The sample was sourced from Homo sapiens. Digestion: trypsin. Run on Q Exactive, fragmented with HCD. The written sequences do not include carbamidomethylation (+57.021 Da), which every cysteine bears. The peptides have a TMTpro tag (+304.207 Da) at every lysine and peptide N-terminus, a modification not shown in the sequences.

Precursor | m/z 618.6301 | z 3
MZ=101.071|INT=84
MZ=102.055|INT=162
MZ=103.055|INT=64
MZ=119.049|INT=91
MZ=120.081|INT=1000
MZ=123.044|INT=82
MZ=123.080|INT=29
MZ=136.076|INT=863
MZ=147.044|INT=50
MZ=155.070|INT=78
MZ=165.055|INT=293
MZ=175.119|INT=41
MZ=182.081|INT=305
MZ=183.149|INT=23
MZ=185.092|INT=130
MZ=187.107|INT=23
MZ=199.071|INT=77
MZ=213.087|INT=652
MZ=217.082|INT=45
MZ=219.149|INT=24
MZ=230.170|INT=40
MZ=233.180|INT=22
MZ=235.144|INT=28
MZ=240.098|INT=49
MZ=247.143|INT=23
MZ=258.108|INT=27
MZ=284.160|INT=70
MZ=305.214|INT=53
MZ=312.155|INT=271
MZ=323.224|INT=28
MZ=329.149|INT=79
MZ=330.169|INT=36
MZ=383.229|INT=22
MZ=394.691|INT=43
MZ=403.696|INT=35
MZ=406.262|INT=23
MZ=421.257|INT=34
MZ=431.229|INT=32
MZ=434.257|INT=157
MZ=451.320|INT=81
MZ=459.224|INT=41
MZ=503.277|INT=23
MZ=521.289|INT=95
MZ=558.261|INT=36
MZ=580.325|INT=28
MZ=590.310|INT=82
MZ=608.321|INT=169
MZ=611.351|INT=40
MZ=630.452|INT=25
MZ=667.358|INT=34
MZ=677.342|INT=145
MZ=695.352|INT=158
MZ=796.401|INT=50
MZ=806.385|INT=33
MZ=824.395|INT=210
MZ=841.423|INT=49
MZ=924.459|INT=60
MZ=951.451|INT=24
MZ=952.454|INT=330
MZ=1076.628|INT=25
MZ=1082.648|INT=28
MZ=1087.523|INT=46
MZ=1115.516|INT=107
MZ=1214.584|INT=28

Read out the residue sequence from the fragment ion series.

Converting the precursor at m/z 618.6301 (3+) to neutral mass gives 1852.868 Da.

b ladder, read from the N-terminal end, beginning with a proton (1.007):
b1 434.257: +433.250 = E with the terminal +304.21
b2 521.289: +87.032 = S
b3 608.321: +87.032 = S
b4 695.352: +87.031 = S
b5 824.395: +129.043 = E
b6 952.454: +128.059 = Q
b7 1115.516: +163.062 = Y
b8 1214.584: +99.068 = V
Remainder from the last b ion to MH+ minus water: 621.28 = a stretch of undetermined residues

So far the sequence reads ESSSEQYV[gap 621.28], with masses in place of the unread parts.

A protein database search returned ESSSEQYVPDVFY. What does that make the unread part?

621.28 Da is PDVFY, whose residues add up to 621.280.
Peptide mass: 1852.869 Da (calculated).

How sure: high
Assigned peaks:
mz,ion
101.07,imm. Q
102.06,imm. E
120.08,imm. F
136.08,imm. Y
182.08,y1
185.09,int PD-CO
199.07,int SE-H2O
213.09,int PD
217.08,int SE
219.15,int VF-CO
240.10,int EQ-H2O
247.14,int VF
258.11,int EQ
305.21,intact tag
312.16,int VPD
329.15,y2
406.26,a1
434.26,b1
459.22,int PDVF
503.28,b2-H2O
521.29,b2
580.33,a3
590.31,b3-H2O
608.32,b3
667.36,a4
677.34,b4-H2O
695.35,b4
796.40,a5
806.39,b5-H2O
824.40,b5
924.46,a6
952.45,b6
1087.52,a7
1115.52,b7
1214.58,b8